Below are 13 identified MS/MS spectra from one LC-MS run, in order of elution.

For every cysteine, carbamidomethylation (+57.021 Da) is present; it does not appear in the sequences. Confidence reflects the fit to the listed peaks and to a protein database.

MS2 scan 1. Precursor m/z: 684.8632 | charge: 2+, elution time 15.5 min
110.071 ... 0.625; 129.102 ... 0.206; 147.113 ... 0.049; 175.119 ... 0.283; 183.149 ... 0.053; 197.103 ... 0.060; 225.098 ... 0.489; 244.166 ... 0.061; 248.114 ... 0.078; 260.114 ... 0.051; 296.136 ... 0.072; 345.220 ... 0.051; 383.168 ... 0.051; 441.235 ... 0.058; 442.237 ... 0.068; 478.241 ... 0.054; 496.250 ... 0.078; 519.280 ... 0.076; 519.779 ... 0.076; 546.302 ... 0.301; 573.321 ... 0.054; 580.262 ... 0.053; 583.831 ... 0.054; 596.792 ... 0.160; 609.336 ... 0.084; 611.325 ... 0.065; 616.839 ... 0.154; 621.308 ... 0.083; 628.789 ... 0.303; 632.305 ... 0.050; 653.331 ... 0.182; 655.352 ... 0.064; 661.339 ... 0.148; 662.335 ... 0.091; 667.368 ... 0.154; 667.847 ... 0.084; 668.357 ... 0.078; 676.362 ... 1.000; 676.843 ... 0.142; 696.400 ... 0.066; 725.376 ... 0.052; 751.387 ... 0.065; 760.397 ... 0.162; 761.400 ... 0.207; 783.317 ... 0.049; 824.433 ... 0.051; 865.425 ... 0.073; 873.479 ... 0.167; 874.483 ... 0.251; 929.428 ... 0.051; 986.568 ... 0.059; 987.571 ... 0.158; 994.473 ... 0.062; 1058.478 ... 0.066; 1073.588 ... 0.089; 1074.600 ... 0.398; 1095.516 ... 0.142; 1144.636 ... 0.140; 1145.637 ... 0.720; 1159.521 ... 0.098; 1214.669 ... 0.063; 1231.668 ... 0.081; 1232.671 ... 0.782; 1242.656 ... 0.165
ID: HSASLLVDKNER, 0.99
Mass error: -2.8 ppm
Assigned peaks:
ion	m/z
imm(H)	110.071
y1	175.119
a2	197.103
b2	225.098
b3	296.136
b4	383.168
b5-H2O	478.241
b5	496.250
y4	546.302
b6	609.336
y6	760.397
y7	873.479
y8	986.568
y9	1073.588
y10	1144.636
y11	1231.668

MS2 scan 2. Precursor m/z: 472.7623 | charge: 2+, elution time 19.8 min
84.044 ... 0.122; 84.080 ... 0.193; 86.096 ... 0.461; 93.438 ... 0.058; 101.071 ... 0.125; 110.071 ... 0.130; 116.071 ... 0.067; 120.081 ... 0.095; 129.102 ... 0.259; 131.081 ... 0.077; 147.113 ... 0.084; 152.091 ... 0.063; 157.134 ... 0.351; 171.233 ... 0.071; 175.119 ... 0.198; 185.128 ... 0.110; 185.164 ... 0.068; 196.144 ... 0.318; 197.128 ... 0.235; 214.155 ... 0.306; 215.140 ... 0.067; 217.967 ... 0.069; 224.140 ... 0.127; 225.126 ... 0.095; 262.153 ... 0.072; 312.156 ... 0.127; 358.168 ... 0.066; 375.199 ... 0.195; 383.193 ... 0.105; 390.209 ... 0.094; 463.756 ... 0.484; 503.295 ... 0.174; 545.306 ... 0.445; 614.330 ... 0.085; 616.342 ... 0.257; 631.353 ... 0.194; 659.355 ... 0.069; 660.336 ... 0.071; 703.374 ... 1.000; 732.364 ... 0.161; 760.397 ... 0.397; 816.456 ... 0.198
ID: ALEQLQSR, 0.98
Mass error: +1.4 ppm
Assigned peaks:
ion	m/z
imm(E-H2O)	84.044
imm(L/I)	86.096
imm(Q)	101.071
a2	157.134
y1	175.119
b2	185.128
y2	262.153
y3	390.209
precursor-H2O 2+	463.756
y4	503.295
y5-NH3	614.330
y5	631.353
y6	760.397
Probable co-eluting peptide: QLSAAVAER, 2+, precursor 472.76. Ions: y3 375.199, y5 545.306, y6 616.342, y7 703.374, y8 816.456

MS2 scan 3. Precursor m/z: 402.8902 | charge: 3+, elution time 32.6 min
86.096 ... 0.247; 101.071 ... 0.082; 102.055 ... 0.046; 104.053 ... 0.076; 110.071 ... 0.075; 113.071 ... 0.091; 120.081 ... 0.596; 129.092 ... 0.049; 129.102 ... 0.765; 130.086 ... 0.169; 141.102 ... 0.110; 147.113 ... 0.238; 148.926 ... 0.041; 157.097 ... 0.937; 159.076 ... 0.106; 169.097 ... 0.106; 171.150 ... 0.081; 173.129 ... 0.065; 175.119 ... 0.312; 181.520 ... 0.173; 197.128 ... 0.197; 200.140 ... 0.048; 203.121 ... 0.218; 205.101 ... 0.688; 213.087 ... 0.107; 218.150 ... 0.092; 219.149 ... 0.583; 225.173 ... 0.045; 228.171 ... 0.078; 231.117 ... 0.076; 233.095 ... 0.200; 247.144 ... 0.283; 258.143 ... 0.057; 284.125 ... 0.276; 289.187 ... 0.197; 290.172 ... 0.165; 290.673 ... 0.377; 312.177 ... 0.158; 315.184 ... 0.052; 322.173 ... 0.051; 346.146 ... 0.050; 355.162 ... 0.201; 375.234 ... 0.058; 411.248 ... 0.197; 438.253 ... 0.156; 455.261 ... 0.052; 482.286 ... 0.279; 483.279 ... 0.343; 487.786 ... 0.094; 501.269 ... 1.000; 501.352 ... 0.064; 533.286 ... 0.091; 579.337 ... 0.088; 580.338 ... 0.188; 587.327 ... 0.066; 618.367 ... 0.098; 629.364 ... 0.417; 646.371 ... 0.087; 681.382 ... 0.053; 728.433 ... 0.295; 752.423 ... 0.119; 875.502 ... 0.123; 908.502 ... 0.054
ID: TMVFVKPDAAK, 0.99
Mass error: +0.8 ppm
Assigned peaks:
ion	m/z
imm(M)	104.053
imm(F)	120.081
y1-H2O	129.102
y1-NH3	130.086
y1	147.113
y2-H2O	200.140
a2	205.101
y2	218.150
b2	233.095
internal PDA	284.125
y3	289.187
y6 2+	315.184
internal PDAA	355.162
y8 2+	438.253
y9 2+	487.786
y5	501.269
y6	629.364
y7	728.433
y8	875.502

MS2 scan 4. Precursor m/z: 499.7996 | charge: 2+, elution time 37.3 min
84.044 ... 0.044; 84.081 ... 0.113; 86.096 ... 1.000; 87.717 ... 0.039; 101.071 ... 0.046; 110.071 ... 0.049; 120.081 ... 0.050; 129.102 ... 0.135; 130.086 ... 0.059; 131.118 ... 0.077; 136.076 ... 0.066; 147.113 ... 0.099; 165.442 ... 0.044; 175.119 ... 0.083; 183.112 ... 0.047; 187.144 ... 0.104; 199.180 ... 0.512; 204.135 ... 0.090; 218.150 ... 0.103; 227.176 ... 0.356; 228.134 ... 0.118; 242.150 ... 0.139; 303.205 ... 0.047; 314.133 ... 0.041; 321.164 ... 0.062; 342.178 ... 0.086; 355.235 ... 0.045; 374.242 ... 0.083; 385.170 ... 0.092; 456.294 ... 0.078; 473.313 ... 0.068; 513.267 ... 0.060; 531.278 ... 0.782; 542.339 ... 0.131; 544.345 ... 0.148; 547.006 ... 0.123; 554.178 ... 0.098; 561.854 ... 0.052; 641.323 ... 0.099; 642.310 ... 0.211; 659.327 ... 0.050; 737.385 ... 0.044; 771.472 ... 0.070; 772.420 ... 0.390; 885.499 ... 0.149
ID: LLLQPSEAK, 0.99
Mass error: +3.9 ppm
Assigned peaks:
ion	m/z
imm(E-H2O)	84.044
imm(K-NH3)	84.081
imm(L/I)	86.096
imm(Q)	101.071
y1-H2O	129.102
y1-NH3	130.086
y1	147.113
a2	199.180
y2	218.150
b2	227.176
internal LQ	242.150
internal PSE	314.133
y6-H2O 2+	321.164
internal LLQ	355.235
internal PSEA	385.170
y5-H2O	513.267
y5	531.278
y6-H2O	641.323
y6-NH3	642.310
y7	772.420
y8	885.499

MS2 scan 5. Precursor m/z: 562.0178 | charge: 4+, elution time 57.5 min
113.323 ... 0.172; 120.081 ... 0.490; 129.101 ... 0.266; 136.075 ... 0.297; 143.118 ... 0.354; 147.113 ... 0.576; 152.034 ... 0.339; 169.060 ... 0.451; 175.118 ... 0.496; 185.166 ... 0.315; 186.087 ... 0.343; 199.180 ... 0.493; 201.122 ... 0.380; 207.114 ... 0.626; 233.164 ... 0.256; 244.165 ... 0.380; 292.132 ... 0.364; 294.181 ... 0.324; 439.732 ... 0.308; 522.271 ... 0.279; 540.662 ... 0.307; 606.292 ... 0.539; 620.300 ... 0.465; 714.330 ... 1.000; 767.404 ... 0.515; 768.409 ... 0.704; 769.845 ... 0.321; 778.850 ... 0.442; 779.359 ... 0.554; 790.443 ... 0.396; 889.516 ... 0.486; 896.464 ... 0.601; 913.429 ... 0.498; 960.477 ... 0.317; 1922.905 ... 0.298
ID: GQSFGLVESEGGHNMHGNIFK, 0.90
Mass error: +1.7 ppm
Assigned peaks:
ion	m/z
imm(F)	120.081
y1-H2O	129.101
y1	147.113
b2-NH3	169.060
b2	186.087
internal SFG	292.132
y2	294.181
y11 2+	606.292
y13 2+	714.330
y14-H2O 2+	769.845
y14 2+	778.850
y17 2+	913.429
y8	960.477

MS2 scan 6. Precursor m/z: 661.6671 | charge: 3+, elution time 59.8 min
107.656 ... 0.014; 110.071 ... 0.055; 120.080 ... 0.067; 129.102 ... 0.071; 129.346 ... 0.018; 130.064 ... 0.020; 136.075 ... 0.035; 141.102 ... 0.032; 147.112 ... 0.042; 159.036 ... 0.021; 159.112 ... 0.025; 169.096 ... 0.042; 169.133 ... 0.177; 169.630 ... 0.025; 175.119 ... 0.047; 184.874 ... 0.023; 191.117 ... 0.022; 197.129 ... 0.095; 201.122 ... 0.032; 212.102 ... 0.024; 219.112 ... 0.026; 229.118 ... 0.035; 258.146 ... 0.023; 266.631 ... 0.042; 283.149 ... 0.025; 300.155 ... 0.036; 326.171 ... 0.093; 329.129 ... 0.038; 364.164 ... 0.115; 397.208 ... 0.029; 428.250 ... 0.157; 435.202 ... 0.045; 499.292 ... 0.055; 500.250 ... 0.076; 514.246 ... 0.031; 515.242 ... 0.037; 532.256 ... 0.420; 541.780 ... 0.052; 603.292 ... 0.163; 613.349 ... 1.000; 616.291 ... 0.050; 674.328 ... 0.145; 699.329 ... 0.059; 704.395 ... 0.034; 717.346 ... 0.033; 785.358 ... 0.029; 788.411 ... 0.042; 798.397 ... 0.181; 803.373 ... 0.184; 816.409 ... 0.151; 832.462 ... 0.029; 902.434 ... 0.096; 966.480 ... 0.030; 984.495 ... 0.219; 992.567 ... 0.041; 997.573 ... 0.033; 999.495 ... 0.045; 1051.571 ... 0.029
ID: MVFHTTVPAPVEAAPACGK, 0.99
Mass error: +2.1 ppm
Assigned peaks:
ion	m/z
imm(H)	110.071
imm(F)	120.080
y1-H2O	129.102
internal PA-CO	141.102
y1	147.112
internal PA	169.096
internal VP-CO	169.133
internal VP	197.129
internal TV	201.122
internal VE	229.118
y5 2+	266.631
internal VEA	300.155
internal PVE	326.171
internal PAC	329.129
y3	364.164
internal APVE	397.208
y4	435.202
y10 2+	500.250
b4	515.242
y5	532.256
y6	603.292
b5	616.291
y7	674.328
b6-H2O	699.329
b6	717.346
y8-H2O	785.358
a7	788.411
b7-H2O	798.397
y8	803.373
b7	816.409
y9	902.434
b9-H2O	966.480
b9	984.495
y10	999.495

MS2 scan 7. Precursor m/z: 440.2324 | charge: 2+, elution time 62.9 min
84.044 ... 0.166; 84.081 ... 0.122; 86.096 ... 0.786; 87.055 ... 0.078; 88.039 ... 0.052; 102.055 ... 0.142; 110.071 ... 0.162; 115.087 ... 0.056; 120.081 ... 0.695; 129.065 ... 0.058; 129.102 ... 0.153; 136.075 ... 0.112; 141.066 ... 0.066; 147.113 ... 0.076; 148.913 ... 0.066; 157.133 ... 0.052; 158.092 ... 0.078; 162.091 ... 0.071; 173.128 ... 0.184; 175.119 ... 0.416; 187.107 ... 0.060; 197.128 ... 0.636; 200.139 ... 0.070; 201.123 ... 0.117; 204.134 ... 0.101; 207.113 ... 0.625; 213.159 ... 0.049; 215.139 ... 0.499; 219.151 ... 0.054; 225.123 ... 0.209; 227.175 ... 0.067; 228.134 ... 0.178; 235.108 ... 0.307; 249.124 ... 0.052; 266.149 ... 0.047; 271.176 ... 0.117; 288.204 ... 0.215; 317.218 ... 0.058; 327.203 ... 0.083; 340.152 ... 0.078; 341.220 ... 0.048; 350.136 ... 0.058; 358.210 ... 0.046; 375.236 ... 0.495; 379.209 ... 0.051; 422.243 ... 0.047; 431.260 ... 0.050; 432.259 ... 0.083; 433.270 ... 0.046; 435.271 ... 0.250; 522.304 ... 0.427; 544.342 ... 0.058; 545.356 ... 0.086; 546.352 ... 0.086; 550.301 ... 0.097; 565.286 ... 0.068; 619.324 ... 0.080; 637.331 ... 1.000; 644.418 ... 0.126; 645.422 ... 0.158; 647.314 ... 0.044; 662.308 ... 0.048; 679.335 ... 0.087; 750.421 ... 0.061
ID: ELDFSLR, 0.99
Mass error: +0.5 ppm
Assigned peaks:
ion	m/z
imm(E-H2O)	84.044
imm(L/I)	86.096
imm(D)	88.039
a1	102.055
imm(F)	120.081
y1-NH3	158.092
internal SL-CO	173.128
y1	175.119
internal SL	201.123
internal FS-CO	207.113
a2	215.139
b2-H2O	225.123
internal FS	235.108
y2-NH3	271.176
y2	288.204
b3-H2O	340.152
internal DFS	350.136
y3-NH3	358.210
y3	375.236
y4	522.304
y5-H2O	619.324
y5	637.331
y6	750.421

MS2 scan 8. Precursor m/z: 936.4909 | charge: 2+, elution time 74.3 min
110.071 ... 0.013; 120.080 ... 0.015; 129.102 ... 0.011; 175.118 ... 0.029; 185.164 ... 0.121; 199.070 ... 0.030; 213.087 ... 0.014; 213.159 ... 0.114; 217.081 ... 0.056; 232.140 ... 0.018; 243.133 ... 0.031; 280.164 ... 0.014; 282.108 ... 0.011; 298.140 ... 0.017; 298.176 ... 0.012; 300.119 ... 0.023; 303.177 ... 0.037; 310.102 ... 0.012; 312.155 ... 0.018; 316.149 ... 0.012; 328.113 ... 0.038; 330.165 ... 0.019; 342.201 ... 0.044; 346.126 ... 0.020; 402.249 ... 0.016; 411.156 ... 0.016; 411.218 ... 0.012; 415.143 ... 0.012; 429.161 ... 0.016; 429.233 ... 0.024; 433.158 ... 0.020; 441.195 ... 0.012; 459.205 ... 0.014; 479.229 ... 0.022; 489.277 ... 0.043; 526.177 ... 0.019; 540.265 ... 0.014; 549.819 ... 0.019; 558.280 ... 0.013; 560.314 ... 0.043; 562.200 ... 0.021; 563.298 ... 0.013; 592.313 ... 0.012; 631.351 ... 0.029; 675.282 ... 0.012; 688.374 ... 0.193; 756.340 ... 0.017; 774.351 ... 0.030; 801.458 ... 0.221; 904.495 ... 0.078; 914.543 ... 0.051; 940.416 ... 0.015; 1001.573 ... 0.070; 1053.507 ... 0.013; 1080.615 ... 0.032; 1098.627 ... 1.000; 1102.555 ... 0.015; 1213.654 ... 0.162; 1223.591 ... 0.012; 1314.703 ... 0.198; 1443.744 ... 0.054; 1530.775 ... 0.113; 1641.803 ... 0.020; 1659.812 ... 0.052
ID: VLESETDPSILGAASVAGR, 0.99
Mass error: +1.9 ppm
Assigned peaks:
ion	m/z
y1	175.118
a2	185.164
internal ES-H2O	199.070
internal DP	213.087
b2	213.159
internal ES	217.081
y2	232.140
internal LE	243.133
internal PSI-H2O	280.164
internal DPS-H2O	282.108
internal PSI	298.176
internal DPS	300.119
y3	303.177
internal LES-H2O	312.155
internal ESE-H2O	328.113
internal LES	330.165
b3	342.201
internal ESE	346.126
y4	402.249
b4	429.233
internal SETD	433.158
internal LESE	459.205
y5	489.277
b5-H2O	540.265
y12 2+	549.819
b5	558.280
y6	560.314
y7	631.351
y8	688.374
b7-H2O	756.340
b7	774.351
y9	801.458
y10	914.543
b9-H2O	940.416
y11	1001.573
b10-H2O	1053.507
y12-H2O	1080.615
y12	1098.627
y13	1213.654
y14	1314.703
y15	1443.744
y16	1530.775
y17-H2O	1641.803
y17	1659.812

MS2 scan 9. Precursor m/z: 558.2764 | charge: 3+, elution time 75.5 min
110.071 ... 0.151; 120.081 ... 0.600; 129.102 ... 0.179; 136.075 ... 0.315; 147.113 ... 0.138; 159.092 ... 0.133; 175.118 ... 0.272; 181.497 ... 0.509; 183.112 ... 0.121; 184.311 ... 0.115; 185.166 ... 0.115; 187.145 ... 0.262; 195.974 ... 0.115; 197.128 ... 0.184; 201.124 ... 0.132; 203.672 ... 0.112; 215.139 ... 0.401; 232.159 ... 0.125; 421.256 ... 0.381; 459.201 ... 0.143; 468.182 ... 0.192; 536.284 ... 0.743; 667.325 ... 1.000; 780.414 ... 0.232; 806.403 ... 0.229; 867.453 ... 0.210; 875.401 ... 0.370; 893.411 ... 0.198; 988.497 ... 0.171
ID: NSEHPVAASLMDFVR, 0.99
Mass error: +2.1 ppm
Assigned peaks:
ion	m/z
imm(H)	110.071
imm(F)	120.081
y1	175.118
internal SL-H2O	183.112
internal PV	197.128
internal SL	201.124
y3	421.256
b4	468.182
y4	536.284
y5	667.325
y6	780.414
y7	867.453
b9-H2O	875.401
b9	893.411
b10-H2O	988.497

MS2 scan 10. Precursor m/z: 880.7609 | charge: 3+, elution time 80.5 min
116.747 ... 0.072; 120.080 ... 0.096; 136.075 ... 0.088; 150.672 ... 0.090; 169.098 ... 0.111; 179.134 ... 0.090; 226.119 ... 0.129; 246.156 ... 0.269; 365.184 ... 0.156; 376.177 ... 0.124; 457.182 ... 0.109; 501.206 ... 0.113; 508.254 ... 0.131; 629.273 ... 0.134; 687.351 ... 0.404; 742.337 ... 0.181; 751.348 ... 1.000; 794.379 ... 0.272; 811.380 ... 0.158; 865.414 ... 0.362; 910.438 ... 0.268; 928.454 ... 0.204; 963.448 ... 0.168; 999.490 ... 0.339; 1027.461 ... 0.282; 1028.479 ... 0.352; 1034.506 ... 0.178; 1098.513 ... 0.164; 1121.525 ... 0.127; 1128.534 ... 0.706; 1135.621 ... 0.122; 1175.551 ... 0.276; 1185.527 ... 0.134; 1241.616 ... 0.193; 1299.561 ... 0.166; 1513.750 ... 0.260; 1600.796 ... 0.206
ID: VSASSGTAEHLSPQLFYASQAFDAR, 0.90
Mass error: -0.3 ppm
Assigned peaks:
ion	m/z
imm(F)	120.080
imm(Y)	136.075
b2-H2O	169.098
y2	246.156
y4	508.254
y7	794.379
y8	865.414
y9	1028.479
y10	1175.551
y13	1513.750
y14	1600.796
Probable co-eluting peptide: AYHEQLSVAEITNSAFEPASMM(ox)AK, 3+, precursor 881.08. Ions: y3 365.184, b4 501.206, y7 751.348, b8 928.454, b9 999.490, y9 1027.461, b10 1128.534, y11 1185.527, b11 1241.616

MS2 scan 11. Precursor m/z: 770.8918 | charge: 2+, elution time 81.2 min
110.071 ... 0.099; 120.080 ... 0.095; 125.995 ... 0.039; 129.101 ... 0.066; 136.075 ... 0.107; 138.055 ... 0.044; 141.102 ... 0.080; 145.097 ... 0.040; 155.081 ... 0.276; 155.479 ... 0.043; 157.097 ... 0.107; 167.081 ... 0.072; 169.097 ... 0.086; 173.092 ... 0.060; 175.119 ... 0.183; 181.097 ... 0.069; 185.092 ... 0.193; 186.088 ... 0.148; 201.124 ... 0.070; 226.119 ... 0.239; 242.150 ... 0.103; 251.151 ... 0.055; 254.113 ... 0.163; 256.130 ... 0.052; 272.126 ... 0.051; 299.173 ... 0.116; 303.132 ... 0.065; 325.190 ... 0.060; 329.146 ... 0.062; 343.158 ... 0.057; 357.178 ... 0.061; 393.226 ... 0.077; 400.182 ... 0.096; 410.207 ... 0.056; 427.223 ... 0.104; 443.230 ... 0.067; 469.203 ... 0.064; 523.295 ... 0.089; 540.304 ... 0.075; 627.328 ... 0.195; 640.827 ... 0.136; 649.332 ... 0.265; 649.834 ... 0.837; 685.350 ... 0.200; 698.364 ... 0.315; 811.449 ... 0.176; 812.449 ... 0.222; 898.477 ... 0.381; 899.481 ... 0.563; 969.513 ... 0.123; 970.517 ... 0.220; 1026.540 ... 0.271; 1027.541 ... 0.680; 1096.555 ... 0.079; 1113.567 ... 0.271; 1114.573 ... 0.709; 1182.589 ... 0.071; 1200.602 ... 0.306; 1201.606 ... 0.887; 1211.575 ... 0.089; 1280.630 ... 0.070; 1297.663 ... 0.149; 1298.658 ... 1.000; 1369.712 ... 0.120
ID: ATAPSSGASLASFFAR, 0.99
Mass error: +0.6 ppm
Assigned peaks:
ion	m/z
imm(F)	120.080
a2	145.097
b2-H2O	155.081
b2	173.092
y1	175.119
b3-H2O	226.119
internal PSS-H2O	254.113
internal APS	256.130
internal PSS	272.126
internal SSGA	303.132
internal PSSG	329.146
internal TAPS	357.178
y3	393.226
internal PSSGA	400.182
b5-H2O	410.207
y4	540.304
y5	627.328
y13-NH3 2+	640.827
y13 2+	649.332
y6	698.364
y7	811.449
y8	898.477
y9	969.513
y10	1026.540
y11-NH3	1096.555
y11	1113.567
y12-H2O	1182.589
y12	1200.602
y13-NH3	1280.630
y13	1297.663

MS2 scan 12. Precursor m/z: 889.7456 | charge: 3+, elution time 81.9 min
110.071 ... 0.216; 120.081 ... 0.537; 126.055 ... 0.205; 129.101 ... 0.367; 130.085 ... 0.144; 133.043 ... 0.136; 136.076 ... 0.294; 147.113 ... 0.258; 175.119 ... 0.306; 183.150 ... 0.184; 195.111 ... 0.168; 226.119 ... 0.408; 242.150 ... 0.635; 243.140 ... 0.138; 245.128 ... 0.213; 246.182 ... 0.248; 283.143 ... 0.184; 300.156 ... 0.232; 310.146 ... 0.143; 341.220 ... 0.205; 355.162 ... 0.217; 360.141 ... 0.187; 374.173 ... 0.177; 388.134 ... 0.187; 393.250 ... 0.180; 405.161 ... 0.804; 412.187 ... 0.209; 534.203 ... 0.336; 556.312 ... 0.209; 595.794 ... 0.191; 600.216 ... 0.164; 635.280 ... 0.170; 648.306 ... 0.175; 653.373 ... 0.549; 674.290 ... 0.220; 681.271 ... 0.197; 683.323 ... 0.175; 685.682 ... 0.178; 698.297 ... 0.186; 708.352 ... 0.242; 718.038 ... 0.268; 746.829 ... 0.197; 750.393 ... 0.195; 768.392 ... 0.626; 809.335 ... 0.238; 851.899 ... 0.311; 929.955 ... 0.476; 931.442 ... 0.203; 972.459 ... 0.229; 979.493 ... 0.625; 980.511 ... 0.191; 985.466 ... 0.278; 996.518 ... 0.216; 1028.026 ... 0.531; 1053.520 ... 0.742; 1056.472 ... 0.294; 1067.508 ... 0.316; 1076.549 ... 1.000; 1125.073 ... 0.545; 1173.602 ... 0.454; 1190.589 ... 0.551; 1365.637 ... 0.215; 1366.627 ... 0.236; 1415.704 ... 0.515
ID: CPFEFQGVSEAPQHGVEPDYFVK, 0.99
Mass error: +1.4 ppm
Assigned peaks:
ion	m/z
imm(H)	110.071
imm(F)	120.081
y1-H2O	129.101
y1-NH3	130.085
a1	133.043
imm(Y)	136.076
y1	147.113
internal PQ	226.119
internal PF	245.128
y2	246.182
internal PFE	374.173
y3	393.250
b3	405.161
b4	534.203
y4	556.312
y10 2+	595.794
b5	681.271
y12 2+	708.352
y6-H2O	750.393
y6	768.392
b6	809.335
y15 2+	851.899
y17 2+	929.955
y8-NH3	979.493
y18-NH3 2+	985.466
y8	996.518
y9	1053.520
b19 2+	1056.472
y19 2+	1067.508
y10	1190.589
y12	1415.704

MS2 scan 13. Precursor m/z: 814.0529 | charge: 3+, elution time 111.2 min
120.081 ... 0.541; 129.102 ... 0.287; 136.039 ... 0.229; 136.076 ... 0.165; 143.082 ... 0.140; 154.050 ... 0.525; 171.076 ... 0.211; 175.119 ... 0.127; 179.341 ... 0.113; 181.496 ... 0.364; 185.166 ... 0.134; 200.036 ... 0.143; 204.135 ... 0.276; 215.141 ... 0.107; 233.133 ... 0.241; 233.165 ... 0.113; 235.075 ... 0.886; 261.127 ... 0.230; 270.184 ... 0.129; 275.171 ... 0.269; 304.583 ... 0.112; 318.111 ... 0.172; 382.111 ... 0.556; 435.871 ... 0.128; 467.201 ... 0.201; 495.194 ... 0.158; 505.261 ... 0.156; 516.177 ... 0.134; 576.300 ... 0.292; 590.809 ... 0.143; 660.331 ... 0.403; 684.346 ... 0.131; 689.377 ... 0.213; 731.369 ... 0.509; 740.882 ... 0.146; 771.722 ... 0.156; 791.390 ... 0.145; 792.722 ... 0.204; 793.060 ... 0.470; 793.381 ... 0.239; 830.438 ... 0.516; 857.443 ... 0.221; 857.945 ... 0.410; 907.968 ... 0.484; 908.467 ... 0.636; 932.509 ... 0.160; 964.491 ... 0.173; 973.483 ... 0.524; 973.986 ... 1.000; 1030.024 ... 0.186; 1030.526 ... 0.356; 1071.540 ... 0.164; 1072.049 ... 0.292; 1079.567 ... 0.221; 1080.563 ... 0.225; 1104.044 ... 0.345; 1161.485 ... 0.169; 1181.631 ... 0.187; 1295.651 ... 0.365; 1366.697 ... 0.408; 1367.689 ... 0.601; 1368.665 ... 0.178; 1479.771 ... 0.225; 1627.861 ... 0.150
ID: SM(ox)M(ox)IMTSFIADTFDKIATEAGK, 0.99
Mass error: -0.1 ppm
Assigned peaks:
ion	m/z
imm(F)	120.081
y1-H2O	129.102
b2-CH4SO	171.076
y2	204.135
b2	235.075
y3	275.171
b3-CH4SO	318.111
b3	382.111
a4	467.201
b4	495.194
y5	505.261
y6	576.300
y11 2+	590.809
y7	689.377
precursor-CH4SO 3+	792.722
precursor-CH4SO 3+ M+1	793.060
y16 2+	857.443
y16 2+ M+1	857.945
y17 2+	907.968
y17 2+ M+1	908.467
y9	932.509
y18-H2O 2+	964.491
y18 2+	973.483
y18 2+ M+1	973.986
y19 2+	1030.024
y19 2+ M+1	1030.526
y10	1079.567
y10 M+1	1080.563
y12	1295.651
y13	1366.697
y13 M+1	1367.689
y14	1479.771

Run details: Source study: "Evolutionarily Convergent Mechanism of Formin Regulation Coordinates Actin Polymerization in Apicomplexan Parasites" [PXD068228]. The sample comes from Toxoplasma gondii ME49. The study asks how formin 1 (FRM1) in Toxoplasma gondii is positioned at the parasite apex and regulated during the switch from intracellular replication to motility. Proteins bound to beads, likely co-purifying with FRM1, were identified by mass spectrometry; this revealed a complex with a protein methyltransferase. Recorded for this sample: strain: ME49; extract: in-gel tryptic digest. The peptides result from digestion with trypsin. The instrument in this experiment was Orbitrap Eclipse.